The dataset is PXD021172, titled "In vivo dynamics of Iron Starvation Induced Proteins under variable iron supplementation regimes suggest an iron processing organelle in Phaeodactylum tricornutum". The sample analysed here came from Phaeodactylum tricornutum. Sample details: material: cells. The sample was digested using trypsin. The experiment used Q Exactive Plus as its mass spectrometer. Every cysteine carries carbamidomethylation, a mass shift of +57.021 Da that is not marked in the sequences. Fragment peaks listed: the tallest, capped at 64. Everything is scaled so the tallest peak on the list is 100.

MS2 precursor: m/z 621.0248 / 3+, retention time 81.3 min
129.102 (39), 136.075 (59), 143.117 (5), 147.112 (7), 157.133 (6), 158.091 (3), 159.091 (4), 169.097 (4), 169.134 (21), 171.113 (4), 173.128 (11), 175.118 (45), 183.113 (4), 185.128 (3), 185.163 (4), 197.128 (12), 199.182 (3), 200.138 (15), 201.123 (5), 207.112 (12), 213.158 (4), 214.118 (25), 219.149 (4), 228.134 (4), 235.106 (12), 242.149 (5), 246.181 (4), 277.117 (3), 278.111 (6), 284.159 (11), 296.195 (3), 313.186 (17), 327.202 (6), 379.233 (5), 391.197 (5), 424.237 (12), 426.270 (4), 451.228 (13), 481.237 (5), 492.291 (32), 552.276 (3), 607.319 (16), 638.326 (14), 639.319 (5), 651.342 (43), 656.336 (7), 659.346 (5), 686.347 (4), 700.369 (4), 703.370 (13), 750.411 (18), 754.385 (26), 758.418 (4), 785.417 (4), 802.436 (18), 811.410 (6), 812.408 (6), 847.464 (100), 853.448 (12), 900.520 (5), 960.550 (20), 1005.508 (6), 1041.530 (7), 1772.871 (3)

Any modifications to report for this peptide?
No, nothing to report.

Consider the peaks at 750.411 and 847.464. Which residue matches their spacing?
A difference of 97.053 is observed; it matches proline (P), residue mass 97.053.

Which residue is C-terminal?
R (arginine).

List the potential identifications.
LAQIYNVVLPVSIFER, near certain

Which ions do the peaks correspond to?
{"y1": 175.118, "y3": 451.228, "y5": 651.342, "y6": 750.411, "y7": 847.464, "y7(2+)": 424.237, "y8": 960.550, "b2": 185.128, "b3": 313.186, "b4": 426.270, "b6": 703.370, "b7": 802.436, "y1-NH3": 158.091, "b6-NH3": 686.347, "b7-NH3": 785.417, "a2": 157.133, "internal PV-CO": 169.134, "internal SI-CO": 173.128, "internal SI-H2O": 183.113, "internal VL-CO": 185.163, "internal PV": 197.128, "internal SI": 201.123, "internal VL": 213.158, "internal NV": 214.118, "internal QI": 242.149, "internal FE": 277.117, "internal YN": 278.111, "internal PVS": 284.159, "internal IYN": 391.197, "Imm-Y": 136.075}

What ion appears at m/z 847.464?
At m/z 847.464: y7, corresponding to the last 7 residues (PVSIFER), charge 1+.

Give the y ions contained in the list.
y1, y3, y5, y6, y7 and y8.

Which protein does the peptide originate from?
CN hydrolase domain-containing protein (PTTT1_LOCUS50017, A0A8J9SIR9), residues 84 to 99.

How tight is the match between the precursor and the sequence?
theoretical_mz=621.0242; error=+0.9 ppm.